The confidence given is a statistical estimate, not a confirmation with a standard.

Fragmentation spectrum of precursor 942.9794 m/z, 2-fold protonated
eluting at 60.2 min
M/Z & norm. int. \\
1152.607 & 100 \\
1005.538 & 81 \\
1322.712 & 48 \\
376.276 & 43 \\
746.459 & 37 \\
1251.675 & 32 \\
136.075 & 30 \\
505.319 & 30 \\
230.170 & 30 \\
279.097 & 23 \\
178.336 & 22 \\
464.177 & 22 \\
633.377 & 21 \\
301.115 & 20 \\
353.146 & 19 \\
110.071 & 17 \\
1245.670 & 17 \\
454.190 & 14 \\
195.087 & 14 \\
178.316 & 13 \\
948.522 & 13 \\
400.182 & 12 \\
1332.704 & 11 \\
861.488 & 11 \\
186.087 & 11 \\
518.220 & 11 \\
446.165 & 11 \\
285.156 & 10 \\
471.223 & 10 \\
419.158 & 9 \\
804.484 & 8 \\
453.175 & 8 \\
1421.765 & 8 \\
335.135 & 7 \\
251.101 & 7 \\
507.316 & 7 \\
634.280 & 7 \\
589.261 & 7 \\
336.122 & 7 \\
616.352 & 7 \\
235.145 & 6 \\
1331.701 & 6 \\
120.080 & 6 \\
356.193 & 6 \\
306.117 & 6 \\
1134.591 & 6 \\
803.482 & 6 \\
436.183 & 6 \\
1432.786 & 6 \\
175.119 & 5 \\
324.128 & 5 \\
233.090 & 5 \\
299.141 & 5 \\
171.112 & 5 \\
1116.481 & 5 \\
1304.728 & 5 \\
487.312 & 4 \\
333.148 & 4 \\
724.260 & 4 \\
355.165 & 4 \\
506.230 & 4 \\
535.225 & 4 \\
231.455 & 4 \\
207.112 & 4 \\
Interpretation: YDGQVAVFGSDLQEK(tmt) (prob. 0.99)
Formula: C81[13C]4H130N19[15N]O28; Theoretical neutral mass: 1883.9468 Da; Intensity explained: 69%; Bonds covered: 13 of 14; Protein: Ubiquitin-like modifier-activating enzyme 1 (UBA1, P22314); Taxon: Homo sapiens; Observed mass: 1883.944 Da; Residues whose order the peaks leave open: Y1-D2
Matched peaks:
ion	m/z
y(8)	1152.61
y(7)	1005.54
y(10)	1322.71
y(1)	376.28
y(4)	746.46
y(9)	1251.68
immonium Y	136.08
y(2)	505.32
tag ion	230.17
b(2)	279.10
b(4)	464.18
y(3)	633.38
internal DGQ	301.12
y(6)	948.52
internal DGQV	400.18
y(5)	861.49
internal GQ	186.09
b(4)-H2O	446.17
internal GQV	285.16
a(2)	251.10
b(6)	634.28
b(3)	336.12
y(3)-NH3	616.35
immonium F	120.08
internal GQVA	356.19
y(8)-H2O	1134.59
a(4)	436.18
internal VA	171.11
y(2)-H2O	487.31

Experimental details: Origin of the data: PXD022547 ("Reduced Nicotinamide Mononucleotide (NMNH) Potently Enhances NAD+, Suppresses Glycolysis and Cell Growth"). The sample analysed here came from Homo sapiens. Sample details: material: cultured cells. Digestion of the proteins employed trypsin. MS2 spectra: HCD, acquired on Orbitrap Fusion Lumos.